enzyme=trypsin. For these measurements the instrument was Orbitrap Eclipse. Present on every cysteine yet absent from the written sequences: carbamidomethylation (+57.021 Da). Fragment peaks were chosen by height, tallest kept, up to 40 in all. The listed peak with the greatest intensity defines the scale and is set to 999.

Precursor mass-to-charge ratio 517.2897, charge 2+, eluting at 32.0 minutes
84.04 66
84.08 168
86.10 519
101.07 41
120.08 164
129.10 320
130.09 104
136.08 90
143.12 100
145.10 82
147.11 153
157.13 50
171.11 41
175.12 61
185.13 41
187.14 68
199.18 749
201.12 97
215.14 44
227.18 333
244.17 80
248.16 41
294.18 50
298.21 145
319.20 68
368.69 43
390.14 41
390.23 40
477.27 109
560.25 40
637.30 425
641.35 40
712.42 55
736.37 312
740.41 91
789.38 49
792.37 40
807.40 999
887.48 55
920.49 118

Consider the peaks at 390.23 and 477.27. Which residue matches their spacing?
A residue mass of 87.03, that of serine (S), matches the observed gap of 87.04.

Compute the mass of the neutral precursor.
Subtract 1.00728 from the m/z and multiply the result by 2: 1032.565 Da.

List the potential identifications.
1) LLAVCSAATK | 99%

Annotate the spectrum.
- y8, 807.40
- a2, 199.18
- imm(L/I), 86.10
- y6, 637.30
- b2, 227.18
- y1-H2O, 129.10
- y7, 736.37
- imm(K-NH3), 84.08
- y1, 147.11
- b3, 298.21
- y9, 920.49
- y5, 477.27
- y1-NH3, 130.09
- int. AV-CO, 143.12
- y3, 319.20
- int. LA-CO, 157.13
- y7++, 368.69
- int. AV, 171.11
- y2, 248.16
- int. LA, 185.13
- int. CSAA, 390.14
- y4, 390.23